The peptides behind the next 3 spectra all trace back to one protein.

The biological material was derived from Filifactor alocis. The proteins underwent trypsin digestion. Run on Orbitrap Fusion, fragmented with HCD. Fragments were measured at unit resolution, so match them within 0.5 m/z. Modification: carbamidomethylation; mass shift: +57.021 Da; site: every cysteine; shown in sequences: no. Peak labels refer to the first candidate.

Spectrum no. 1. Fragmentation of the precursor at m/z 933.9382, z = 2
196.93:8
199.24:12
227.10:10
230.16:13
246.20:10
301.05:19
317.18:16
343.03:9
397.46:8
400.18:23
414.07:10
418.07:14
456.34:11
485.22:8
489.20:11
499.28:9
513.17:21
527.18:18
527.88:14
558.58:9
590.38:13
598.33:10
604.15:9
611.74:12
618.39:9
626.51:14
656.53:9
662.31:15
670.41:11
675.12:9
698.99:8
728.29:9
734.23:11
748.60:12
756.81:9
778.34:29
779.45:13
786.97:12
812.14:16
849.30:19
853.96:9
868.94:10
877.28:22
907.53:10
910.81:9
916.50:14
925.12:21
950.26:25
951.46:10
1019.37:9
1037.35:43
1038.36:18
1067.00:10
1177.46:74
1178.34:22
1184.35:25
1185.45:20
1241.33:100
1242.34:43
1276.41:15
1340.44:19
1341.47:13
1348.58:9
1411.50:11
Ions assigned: 227.10 is b2, 317.18 is y3, 418.07 is y4, 489.20 is y5, 527.18 is b6, 598.33 is a7, 778.34 is y7, 779.45 is y7 13C, 849.30 is y8, 877.28 is y18++, 950.26 is y9, 951.46 is y9 13C, 1019.37 is y10-H2O, 1037.35 is y10, 1038.36 is y10 13C, 1184.35 is y11, 1185.45 is y11 13C, 1241.33 is y12, 1242.34 is y12 13C, 1340.44 is y13, 1341.47 is y13 13C, 1411.50 is y14
Peptide call: ILGGDAVGM[Oxidation]STACEATAAR - confident

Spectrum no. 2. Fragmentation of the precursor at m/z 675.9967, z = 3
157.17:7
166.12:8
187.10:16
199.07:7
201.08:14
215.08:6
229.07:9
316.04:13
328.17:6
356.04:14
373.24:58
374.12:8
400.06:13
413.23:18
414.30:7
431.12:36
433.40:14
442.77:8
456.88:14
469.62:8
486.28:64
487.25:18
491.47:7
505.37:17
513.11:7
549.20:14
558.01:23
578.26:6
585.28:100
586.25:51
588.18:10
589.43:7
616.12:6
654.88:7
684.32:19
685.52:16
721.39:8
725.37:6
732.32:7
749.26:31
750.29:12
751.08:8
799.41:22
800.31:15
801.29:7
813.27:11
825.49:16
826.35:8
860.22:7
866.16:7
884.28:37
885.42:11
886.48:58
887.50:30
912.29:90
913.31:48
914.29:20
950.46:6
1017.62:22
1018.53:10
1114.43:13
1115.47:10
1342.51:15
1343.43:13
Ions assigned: 157.17 is y1-H2O, 187.10 is y3++, 201.08 is b3++, 373.24 is y3, 374.12 is y3 13C, 400.06 is b3, 456.88 is b7++, 486.28 is y4, 487.25 is y4 13C, 505.37 is b8++, 549.20 is y10-NH3++ or y10-H2O++, 558.01 is y10++, 585.28 is y5, 586.25 is y5 13C, 684.32 is y6, 721.39 is b12++, 732.32 is y13++, 749.26 is b6, 750.29 is b6 13C, 799.41 is y7, 886.48 is y8, 887.50 is y8 13C, 912.29 is b7, 913.31 is b7 13C, 1017.62 is y9, 1018.53 is y9 13C, 1114.43 is y10, 1115.47 is y10 13C, 1342.51 is b11, 1343.43 is b11 13C
Peptide call: VHYYEGYPMSDVVLPTR - confident

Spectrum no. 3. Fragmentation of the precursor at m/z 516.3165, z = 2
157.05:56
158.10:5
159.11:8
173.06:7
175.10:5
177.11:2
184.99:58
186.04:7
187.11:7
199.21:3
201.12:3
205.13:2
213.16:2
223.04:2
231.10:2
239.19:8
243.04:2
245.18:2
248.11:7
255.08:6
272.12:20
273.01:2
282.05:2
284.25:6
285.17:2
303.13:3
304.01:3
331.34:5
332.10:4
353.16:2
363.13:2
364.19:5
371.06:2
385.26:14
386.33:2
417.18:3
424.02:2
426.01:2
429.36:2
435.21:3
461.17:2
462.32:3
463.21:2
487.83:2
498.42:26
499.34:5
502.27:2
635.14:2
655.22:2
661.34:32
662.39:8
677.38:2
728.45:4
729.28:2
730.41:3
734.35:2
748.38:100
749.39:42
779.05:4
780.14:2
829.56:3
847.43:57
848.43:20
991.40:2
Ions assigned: 157.05 is a2, 175.10 is y1, 184.99 is b2, 255.08 is y2-NH3, 272.12 is y2, 284.25 is b3, 353.16 is b4-H2O, 385.26 is y3, 386.33 is y3 13C, 498.42 is y4, 499.34 is y4 13C, 661.34 is y5, 662.39 is y5 13C, 730.41 is y6-H2O, 748.38 is y6, 749.39 is y6 13C, 847.43 is y7, 848.43 is y7 13C
Peptide call: ALVSYLIPR - confident

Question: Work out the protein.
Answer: Purine nucleoside phosphorylase (HMPREF0389_01007, D6GQN2).

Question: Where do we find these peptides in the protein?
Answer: VHYYEGYPMSDVVLPTR (83-99), ILGGDAVGMSTACEATAAR (204-222), ALVSYLIPR (264-272).

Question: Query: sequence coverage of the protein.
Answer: Residue count: 45 covered of 273 total (16%).